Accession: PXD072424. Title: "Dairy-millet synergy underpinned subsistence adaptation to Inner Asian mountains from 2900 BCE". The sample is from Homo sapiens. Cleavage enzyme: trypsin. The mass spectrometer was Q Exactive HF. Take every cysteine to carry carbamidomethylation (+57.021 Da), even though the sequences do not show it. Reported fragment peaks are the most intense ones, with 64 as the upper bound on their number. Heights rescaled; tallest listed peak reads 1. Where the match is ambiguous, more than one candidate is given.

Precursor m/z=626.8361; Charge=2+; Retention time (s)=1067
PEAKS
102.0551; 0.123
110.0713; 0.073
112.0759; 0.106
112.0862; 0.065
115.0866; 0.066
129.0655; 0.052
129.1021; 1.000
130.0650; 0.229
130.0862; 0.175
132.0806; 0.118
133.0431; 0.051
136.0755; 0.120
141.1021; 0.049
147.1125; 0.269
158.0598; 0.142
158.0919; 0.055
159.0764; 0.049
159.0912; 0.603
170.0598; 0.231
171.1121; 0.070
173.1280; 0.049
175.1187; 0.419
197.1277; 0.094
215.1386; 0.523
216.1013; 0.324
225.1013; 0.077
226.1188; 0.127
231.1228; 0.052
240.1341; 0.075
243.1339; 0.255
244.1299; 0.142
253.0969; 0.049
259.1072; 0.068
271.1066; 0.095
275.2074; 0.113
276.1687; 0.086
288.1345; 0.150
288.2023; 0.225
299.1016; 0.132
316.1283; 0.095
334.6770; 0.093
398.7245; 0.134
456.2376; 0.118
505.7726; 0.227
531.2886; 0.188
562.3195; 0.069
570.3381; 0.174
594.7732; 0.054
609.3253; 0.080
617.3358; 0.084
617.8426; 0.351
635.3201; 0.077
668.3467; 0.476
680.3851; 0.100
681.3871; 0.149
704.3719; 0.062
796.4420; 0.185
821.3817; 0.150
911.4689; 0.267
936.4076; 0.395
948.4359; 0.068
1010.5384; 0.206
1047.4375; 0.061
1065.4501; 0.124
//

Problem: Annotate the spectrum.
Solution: a2 at 215.1386, y5 at 668.3467, y1 at 175.1187, y7 at 911.4689, b2 at 243.1339, y8^2 at 505.7726, y2 at 288.2023, y8 at 1010.5384, y4 at 531.2886, y6 at 796.4420, y6^2 at 398.7245, a1 at 102.0551, y7^2 at 456.2376, y5^2 at 334.6770, imm. H at 110.0713, y9^2 at 562.3195, b8-17 at 948.4359, imm. R-17 at 112.0862, b6-18 at 704.3719, y1-17 at 158.0919

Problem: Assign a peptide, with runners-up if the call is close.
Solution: EIVN(+0.98)KHNELR
Assignment confidence: confident, 99%
Alternative assignments: -

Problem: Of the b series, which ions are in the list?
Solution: b2.

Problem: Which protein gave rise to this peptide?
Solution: Cysteine-rich secretory protein 3 (CRISP3, P54108), residues 41 to 50 (shared; other genes: 1).